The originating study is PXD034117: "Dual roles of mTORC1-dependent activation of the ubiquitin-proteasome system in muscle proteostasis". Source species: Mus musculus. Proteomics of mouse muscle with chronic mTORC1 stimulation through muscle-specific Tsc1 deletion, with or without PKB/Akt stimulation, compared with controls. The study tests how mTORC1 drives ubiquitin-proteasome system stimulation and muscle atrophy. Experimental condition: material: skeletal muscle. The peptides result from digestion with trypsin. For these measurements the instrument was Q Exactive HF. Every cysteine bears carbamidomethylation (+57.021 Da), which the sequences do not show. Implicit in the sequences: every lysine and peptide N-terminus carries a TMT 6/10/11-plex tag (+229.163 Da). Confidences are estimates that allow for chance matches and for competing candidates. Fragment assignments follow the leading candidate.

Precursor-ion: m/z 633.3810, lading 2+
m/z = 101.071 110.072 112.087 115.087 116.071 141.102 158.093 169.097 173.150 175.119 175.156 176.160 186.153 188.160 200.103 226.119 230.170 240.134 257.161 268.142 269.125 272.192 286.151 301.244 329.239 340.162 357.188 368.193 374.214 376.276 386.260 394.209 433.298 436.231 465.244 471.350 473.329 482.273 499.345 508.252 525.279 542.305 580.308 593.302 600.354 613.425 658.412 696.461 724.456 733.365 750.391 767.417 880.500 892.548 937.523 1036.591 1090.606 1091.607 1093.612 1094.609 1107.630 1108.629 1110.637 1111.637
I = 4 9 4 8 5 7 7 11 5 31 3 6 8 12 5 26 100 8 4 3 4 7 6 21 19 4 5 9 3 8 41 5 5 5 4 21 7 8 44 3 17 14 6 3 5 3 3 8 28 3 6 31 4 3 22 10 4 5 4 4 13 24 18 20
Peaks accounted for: y1 (175.12), y3 (374.21), y5 (542.31), y7 (767.42), y8 (880.50), y9 (937.52), b1 (329.24), b2 (386.26), b3 (499.35), b5 (724.46), b7 (892.55), y1-NH3 (158.09), y2-NH3 (286.15), y3-NH3 (357.19), y5-NH3 (525.28), y7-NH3 (750.39), a1 (301.24), a3 (471.35), a5 (696.46), int PA-CO (141.10), int PA (169.10), int AQ (200.10), int PQ (226.12), int PAA (240.13), int QPAA (368.19), int PQPA (394.21), int PQPAA (465.24), int PQPAAQ (593.30), imm. Q (101.07), imm. R-NH3 (112.09), whole tag (230.17)
Assignment: VGLPQPAAQR
Match confidence: 99%
Mods: only the fixed ones | Chemical formula: C53[13C]4H97N16[15N]O15 | Monoisotopic mass: 1264.7455 Da | Error: +1.6 ppm | Intensity explained: 69% | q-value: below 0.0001